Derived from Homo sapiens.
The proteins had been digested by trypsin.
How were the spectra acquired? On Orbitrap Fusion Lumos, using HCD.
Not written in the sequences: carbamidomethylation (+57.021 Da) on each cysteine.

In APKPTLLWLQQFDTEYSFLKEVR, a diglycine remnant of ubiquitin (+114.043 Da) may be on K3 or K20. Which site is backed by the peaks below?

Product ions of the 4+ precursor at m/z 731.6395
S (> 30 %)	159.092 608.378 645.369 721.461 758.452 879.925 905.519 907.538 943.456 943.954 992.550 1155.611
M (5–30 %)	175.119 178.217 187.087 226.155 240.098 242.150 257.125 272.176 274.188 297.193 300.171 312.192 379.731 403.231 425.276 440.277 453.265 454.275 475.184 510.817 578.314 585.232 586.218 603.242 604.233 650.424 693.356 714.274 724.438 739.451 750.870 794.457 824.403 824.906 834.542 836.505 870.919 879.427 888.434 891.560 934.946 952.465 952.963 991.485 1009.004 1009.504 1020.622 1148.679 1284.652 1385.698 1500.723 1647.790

APKPTLLWLQQFDTEYSFLK[GG]EVR, modified at K20. Localization to K20 is in line with b7 at 721.461, b8 at 907.538 and y7 at 992.550; localization to K3 is not.

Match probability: 99%
Identified fragments: 175.119: y1 | 274.188: y2 | 403.231: y3 | 645.369: y4 | 758.452: y5 | 379.731: y5²⁺ | 905.519: y6 | 453.265: y6²⁺ | 992.550: y7 | 1155.611: y8 | 578.314: y8²⁺ | 1284.652: y9 | 1385.698: y10 | 693.356: y10²⁺ | 1500.723: y11 | 750.870: y11²⁺ | 1647.790: y12 | 824.403: y12²⁺ | 888.434: y13²⁺ | 952.465: y14²⁺ | 1009.004: y15²⁺ | 297.193: b3 | 608.378: b6 | 721.461: b7 | 907.538: b8 | 454.275: b8²⁺ | 1020.622: b9 | 510.817: b9²⁺ | 1148.679: b10 | 879.427: y13-H2O²⁺ | 879.925: y13-NH3²⁺ | 943.456: y14-H2O²⁺ | 943.954: y14-NH3²⁺ | 226.155: internal PK | 242.150: internal LQ | 257.125: internal QQ | 272.176: internal LW-CO | 300.171: internal LW | 312.192: internal PTL | 425.276: internal PTLL | 650.424: internal PKPTLL | 724.438: internal PTLLWL | 159.092: immonium W | 824.906: y12²⁺ iso1 | 952.963: y14²⁺ iso1 | 1009.504: y15²⁺ iso1